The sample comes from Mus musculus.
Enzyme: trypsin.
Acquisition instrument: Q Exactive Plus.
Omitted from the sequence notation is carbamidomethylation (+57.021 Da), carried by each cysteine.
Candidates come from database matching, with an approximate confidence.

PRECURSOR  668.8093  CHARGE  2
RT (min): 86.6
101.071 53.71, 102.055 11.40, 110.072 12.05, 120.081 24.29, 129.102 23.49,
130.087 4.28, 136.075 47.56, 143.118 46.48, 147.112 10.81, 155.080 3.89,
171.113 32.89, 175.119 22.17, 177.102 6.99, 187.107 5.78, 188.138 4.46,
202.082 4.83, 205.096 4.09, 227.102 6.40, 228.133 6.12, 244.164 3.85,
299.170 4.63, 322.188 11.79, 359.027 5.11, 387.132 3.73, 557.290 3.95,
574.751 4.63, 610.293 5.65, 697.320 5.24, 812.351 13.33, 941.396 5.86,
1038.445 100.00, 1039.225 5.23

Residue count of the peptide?
The peptide has 11 residues.

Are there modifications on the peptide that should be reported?
No, none.

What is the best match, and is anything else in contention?
GLQPECCAVFR
ID confidence: 99%

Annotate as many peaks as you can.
[(101.071, "imm(Q)"), (102.055, "imm(E)"), (120.081, "imm(F)"), (143.118, "a2"), (171.113, "b2"), (175.119, "y1"), (227.102, "int. PE"), (299.170, "b3"), (322.188, "y2"), (387.132, "int. PEC"), (574.751, "y9-H2O++"), (812.351, "y6"), (941.396, "y7"), (1038.445, "y8")]